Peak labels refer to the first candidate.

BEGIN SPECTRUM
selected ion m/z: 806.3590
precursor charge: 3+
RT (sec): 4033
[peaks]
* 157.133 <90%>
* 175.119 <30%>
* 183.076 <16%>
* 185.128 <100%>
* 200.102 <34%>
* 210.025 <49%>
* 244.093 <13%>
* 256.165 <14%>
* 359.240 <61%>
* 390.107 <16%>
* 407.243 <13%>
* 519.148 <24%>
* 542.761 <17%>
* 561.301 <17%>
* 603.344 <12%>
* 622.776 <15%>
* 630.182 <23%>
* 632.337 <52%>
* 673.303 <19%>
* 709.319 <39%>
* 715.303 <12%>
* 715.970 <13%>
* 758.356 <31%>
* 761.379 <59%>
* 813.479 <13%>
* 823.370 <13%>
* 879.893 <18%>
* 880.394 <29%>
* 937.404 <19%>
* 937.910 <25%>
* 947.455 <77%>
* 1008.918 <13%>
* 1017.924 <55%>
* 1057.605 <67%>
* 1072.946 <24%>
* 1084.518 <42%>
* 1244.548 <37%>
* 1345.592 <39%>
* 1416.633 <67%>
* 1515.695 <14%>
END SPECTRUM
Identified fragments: 157.133 -> a2+ | 175.119 -> y1+ | 185.128 -> b2+ | 200.102 -> internal AQ | 244.093 -> internal NE | 256.165 -> b3+ | 359.240 -> y3+ | 390.107 -> internal C[Carbamidomethyl]DN | 519.148 -> internal C[Carbamidomethyl]DNE | 542.761 -> y9++ | 561.301 -> y5+ | 622.776 -> y10++ | 632.337 -> y6+ | 673.303 -> y11++ | 758.356 -> y13++ | 761.379 -> y7+ | 879.893 -> y15++ | 880.394 -> y15++ M+1 | 937.404 -> y16++ | 937.910 -> y16++ M+1 | 947.455 -> y8+ | 1008.918 -> y17-NH3++ | 1072.946 -> y18-NH3++ | 1084.518 -> y9+ | 1244.548 -> y10+ | 1345.592 -> y11+ | 1416.633 -> y12+ | 1515.695 -> y13+
Sequences that fit:
1) ALAQC[Carbamidomethyl]DNEVATC[Carbamidomethyl]HWEASDALR - 0.99
Modified residues: carbamidomethylation on C5 and carbamidomethylation on C12
Calculated mass: 2416.0536 Da
Bonds covered: 15 of 20
Protein: Complement C4-B (LOC106581002, A0A1S3NRS7)
Residues: 1203-1223
Species: Salmo salar
Residues whose order the peaks leave open: A1-L2, Q4-C5, N7-E8, S17-D18, A19-L20

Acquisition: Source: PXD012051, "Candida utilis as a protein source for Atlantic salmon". Organism of origin: Salmo salar. Conditions of this sample: material: blood plasma. The protease here was trypsin. These spectra were measured on Q Exactive.